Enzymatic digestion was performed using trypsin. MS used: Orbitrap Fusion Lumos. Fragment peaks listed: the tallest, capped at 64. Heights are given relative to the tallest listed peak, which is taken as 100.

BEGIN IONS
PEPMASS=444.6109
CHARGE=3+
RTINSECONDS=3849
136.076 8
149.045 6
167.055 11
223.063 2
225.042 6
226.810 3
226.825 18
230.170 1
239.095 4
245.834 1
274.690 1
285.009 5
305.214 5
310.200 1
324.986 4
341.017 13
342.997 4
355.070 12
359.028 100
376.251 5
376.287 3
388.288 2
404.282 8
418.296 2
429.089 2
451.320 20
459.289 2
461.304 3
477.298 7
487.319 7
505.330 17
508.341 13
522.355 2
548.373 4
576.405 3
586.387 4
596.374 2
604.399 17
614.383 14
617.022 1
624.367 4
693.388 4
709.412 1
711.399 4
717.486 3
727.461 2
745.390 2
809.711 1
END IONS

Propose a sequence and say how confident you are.
[TMTpro]-ATFSLGK[TMTpro] - 99%

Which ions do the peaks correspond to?
- whole tag, 305.214
- b1, 376.251
- y1, 451.320
- b2-H2O, 459.289
- b2, 477.298
- y2, 508.341
- a3, 596.374
- y3-NH3, 604.399
- b3, 624.367
- b4-H2O, 693.388
- b4, 711.399